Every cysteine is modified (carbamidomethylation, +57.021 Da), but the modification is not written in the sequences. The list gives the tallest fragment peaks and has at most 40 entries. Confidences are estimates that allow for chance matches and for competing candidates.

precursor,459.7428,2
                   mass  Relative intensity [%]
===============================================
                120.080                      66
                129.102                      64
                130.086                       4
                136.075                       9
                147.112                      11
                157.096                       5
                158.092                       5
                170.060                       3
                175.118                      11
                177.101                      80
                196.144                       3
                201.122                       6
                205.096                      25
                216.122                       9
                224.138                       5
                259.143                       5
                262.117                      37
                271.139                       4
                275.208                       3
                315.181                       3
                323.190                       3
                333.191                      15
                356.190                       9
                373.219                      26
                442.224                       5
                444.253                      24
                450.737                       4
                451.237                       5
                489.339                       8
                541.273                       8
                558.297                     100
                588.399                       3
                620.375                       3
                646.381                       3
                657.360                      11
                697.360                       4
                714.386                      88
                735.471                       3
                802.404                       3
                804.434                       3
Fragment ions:
120.080	F immonium
129.102	int GV-CO
157.096	int GV
158.092	y1-NH3
175.118	y1
177.101	a2
205.096	b2
262.117	b3
271.139	y5-NH3^2
356.190	y3-NH3
373.219	y3
444.253	y4
450.737	precursor-H2O^2
541.273	y5-NH3
558.297	y5
657.360	y6
697.360	y7-NH3
714.386	y7
Call: GFGVNAPTR
Estimated probability: 99%
Other contenders: n/a
Modified residues: none
Elemental formula: C40H63N13O12
Precursor mass error: -0.9 ppm
Backbone bonds with an ion: 6 of 8
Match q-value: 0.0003
From protein: Mitochondrial-processing peptidase subunit beta (mppb-1, Q23295)
Residues: 298-306
Species: Caenorhabditis elegans
Residues whose order the peaks leave open: G1-F2, P7-T8

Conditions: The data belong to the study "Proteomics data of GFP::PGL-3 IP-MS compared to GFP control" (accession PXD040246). Sample organism: Caenorhabditis elegans. Conditions of this sample: material: embryos; treatment: heat stress (26 °C); extract: GFP-Trap immunoprecipitation. The digest was prepared with trypsin. Note that the data were acquired on Orbitrap Exploris 480 with HCD fragmentation.